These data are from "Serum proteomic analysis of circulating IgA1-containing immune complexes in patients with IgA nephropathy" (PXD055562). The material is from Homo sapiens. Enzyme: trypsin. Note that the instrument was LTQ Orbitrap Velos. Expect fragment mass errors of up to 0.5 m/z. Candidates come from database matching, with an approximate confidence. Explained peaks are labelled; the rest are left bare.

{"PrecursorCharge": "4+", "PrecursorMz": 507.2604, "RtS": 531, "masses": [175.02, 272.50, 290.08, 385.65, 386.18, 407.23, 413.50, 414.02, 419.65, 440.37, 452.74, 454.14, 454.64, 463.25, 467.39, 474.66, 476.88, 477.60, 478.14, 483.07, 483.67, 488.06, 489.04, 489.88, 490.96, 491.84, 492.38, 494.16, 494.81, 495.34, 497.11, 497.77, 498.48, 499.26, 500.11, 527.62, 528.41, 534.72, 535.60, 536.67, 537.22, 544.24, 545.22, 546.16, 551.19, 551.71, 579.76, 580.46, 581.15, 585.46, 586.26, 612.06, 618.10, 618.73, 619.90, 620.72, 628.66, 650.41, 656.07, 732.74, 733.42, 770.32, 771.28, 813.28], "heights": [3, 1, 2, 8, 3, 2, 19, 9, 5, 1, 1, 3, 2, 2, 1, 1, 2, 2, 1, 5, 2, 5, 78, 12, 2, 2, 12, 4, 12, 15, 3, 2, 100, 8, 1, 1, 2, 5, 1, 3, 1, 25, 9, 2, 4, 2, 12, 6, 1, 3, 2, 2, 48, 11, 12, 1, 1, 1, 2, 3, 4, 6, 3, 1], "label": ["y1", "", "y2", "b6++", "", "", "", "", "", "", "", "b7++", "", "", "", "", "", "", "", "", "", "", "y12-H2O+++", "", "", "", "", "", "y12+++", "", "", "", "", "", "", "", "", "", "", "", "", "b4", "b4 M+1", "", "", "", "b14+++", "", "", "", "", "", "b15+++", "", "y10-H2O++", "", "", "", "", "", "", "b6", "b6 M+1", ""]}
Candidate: IRHHPEHFSGRPREDR [moderate, 80%]; or RSGQGFHGNSEVNAILSPR [very weak, 15%]
Observed mass: 2025.012 Da